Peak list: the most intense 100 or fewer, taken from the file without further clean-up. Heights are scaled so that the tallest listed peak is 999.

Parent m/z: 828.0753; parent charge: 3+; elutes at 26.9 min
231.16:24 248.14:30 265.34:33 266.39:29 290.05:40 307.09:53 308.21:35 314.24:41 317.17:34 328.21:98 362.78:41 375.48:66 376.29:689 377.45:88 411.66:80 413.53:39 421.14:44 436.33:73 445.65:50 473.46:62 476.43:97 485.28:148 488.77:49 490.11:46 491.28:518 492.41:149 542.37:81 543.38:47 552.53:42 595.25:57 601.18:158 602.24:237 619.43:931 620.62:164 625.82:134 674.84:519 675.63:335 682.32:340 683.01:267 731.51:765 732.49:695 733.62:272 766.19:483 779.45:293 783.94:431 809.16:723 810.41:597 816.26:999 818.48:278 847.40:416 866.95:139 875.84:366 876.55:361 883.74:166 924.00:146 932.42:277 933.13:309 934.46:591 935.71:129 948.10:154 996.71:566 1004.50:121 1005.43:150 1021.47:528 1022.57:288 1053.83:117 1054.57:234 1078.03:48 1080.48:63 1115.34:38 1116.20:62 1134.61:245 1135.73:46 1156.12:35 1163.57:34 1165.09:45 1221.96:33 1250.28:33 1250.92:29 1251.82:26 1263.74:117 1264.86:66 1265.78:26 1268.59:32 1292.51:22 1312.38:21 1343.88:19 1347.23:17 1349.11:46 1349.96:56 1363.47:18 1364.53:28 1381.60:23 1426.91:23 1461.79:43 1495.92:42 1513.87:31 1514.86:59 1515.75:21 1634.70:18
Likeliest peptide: (tmt)-SRS(ph)LSESYELSSDLQDK(tmt) (confidence 0.60) or (tmt)-SRSLS(ph)ESYELSSDLQDK(tmt) (confidence 0.25) or (tmt)-S(ph)RSLSESYELSSDLQDK(tmt) (confidence 0.15)
Ions assigned for the first candidate:
mz,ion
317.17,b1
328.21,b4-H3PO4^2+
376.29,y1
377.45,y1 13C
436.33,b6-H3PO4^2+
485.28,b6^2+
491.28,y2
492.41,y2 13C
542.37,b3-H3PO4
601.18,b8-H2O^2+ or y3-H2O
619.43,y3
620.62,y3 13C
625.82,b9-H3PO4^2+
674.84,b9^2+
682.32,b10-H3PO4^2+
731.51,b10^2+
818.48,b12^2+
847.40,y5
866.95,b13-H2O^2+
875.84,b13^2+
883.74,b14-H3PO4^2+
932.42,b14^2+
934.46,y6
996.71,b15^2+
1004.50,y7-NH3
1005.43,y15^2+ or b16-H3PO4^2+
1021.47,y7
1022.57,y7 13C
1053.83,b16^2+
1134.61,y8
1135.73,y8 13C
1263.74,y9
1264.86,y9 13C
1363.47,b10-H3PO4
1426.91,y10
1461.79,b10
1513.87,y11

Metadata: Organism of origin: Homo sapiens. The sample: strain: ALL-5 primary acute lymphoblastic leukemia cells; material: cells (G1 phase, elutriated); health: acute lymphoblastic leukemia; medium: Iscove's Modified Dulbecco's Medium with supplements; extract: phosphopeptide enriched (TiO2 and Fe-NTA). For digestion, trypsin was used. Recorded on Orbitrap Fusion Lumos. The fragment scans are low resolution (about ±0.5 m/z).